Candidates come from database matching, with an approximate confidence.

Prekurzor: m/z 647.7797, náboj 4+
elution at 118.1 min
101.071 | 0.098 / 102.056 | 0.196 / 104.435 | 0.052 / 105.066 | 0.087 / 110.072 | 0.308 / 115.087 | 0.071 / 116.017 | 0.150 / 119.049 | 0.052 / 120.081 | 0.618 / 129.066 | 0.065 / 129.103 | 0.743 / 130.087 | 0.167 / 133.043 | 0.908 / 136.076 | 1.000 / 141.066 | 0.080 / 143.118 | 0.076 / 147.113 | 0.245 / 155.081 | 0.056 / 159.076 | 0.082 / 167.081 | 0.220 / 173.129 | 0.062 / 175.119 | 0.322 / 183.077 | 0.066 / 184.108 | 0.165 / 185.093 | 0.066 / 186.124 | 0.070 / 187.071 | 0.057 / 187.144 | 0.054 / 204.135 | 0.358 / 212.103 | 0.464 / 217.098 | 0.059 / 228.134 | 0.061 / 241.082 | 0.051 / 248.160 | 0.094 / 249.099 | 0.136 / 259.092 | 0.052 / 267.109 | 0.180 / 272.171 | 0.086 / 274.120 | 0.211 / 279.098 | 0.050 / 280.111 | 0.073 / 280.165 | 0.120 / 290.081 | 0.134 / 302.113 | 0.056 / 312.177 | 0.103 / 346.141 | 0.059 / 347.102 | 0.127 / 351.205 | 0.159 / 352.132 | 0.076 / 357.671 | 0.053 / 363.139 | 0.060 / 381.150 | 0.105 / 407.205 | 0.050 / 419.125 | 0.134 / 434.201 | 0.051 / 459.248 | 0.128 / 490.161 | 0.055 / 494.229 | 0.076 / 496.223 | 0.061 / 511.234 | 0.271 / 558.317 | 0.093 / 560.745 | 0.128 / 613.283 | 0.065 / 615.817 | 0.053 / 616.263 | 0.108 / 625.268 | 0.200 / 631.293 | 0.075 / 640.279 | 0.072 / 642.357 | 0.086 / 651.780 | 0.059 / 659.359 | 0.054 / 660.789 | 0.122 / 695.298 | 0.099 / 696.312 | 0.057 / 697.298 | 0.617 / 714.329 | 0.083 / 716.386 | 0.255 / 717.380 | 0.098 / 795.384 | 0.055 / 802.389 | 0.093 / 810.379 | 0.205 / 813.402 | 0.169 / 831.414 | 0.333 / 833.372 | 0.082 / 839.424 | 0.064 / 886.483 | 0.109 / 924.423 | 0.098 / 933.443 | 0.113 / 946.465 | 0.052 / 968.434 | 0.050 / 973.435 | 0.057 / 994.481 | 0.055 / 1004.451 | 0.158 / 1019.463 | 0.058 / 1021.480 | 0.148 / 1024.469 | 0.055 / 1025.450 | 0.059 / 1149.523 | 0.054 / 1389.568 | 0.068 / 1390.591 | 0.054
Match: EHNLHTVC(cam)EEASC(cam)PNIGEC(cam)FGK, 99%
Chemical formula: C106H162N32O38S3 | Order taken from the database: E1-H2, T6-V7, S12-C13
Fragment matches: y1 at 147.113, y2 at 204.135, y3 at 351.205, y4 at 511.234, y5 at 640.279, y6 at 697.298, y7 at 810.379, y8 at 924.423, y9 at 1021.480, b2 at 267.109, b3 at 381.150, b4 at 494.229, b5 at 631.293, b7 at 831.414, b8++ at 496.223, b9++ at 560.745, b10++ at 625.268, b11++ at 660.789, y1-H2O at 129.103, y1-NH3 at 130.087, y2-H2O at 186.124, y9-NH3 at 1004.451, b2-H2O at 249.099, b3-H2O at 363.139, b5-H2O at 613.283, b6-H2O at 714.329, b6-H2O++ at 357.671, b7-H2O at 813.402, b7-H2O++ at 407.205, b8-H2O at 973.435, b10-H2O++ at 616.263, b11-H2O++ at 651.780, b12-H2O at 1389.568, b12-NH3 at 1390.591, b12-H2O++ at 695.298, a1 at 102.056, internal-AS-H2O at 141.066, internal-AS at 159.076, internal-PN-CO at 184.108, internal-GE at 187.071, internal-PN at 212.103, internal-NL at 228.134, internal-EE-H2O at 241.082, internal-EE at 259.092, internal-C(cam)E at 290.081, internal-GEC(cam) at 347.102, internal-C(cam)EE at 419.125, internal-C(cam)EEA at 490.161, imm H at 110.072, imm F at 120.081, imm C(cam) at 133.043

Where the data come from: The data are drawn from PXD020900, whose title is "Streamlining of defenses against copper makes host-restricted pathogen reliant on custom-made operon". Material from Bordetella bronchiseptica was analysed. Proteins were subjected to digestion with trypsin. Which instrument? Q Exactive.